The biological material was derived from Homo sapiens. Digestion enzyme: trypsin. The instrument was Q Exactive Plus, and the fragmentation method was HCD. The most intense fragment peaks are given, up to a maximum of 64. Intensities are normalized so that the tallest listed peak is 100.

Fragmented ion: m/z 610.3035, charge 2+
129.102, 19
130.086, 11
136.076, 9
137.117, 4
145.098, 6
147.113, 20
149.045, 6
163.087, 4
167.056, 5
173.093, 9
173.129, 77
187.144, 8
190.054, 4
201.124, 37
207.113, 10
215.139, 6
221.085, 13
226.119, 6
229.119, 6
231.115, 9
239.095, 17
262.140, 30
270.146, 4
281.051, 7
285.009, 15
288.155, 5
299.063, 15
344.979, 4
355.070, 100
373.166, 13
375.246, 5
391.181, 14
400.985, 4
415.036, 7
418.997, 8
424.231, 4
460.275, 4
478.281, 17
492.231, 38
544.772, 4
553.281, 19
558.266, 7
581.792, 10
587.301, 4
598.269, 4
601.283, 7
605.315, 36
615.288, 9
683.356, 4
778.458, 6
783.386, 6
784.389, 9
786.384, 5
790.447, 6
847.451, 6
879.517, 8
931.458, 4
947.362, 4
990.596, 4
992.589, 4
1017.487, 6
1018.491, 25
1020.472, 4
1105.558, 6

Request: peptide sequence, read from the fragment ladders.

The precursor has m/z 610.3035 and charge 2+, which gives a neutral mass of 1218.592 Da.

Series: y; read from: C-terminus; start: water plus a proton (19.018):
y1 147.113: +128.095 = K
y2 262.140: +115.027 = D
y3 391.181: +129.041 = E
y4 492.231: +101.050 = T
y5 605.315: +113.084 = L/I
y? 847.451: +242.136 = possibly E + L/I, or K + N
The last y ion falls 372.15 short of MH+, which corresponds to tentatively W + W

That gives [372.15][242.136]LTEDK; these steps do not settle the rest. L stands for leucine or isoleucine, which have the same mass.

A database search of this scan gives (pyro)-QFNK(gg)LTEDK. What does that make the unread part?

- (pyro)-QFN: calculated 372.143, observed 372.15
- K(gg): calculated 242.138, observed 242.136
Whole peptide: calculated 1218.588 Da, measured 1218.592.

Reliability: secure, 99%
Labelled peaks: y1-H2O+ 129.102, y1-NH3+ 130.086, y1+ 147.113, a2+ 231.115, y2+ 262.140, y3+ 391.181, y6++ 424.231, y4+ 492.231, y5-H2O+ 587.301, b4-NH3+ 598.269, y5+ 605.315, b4+ 615.288, y6+ 847.451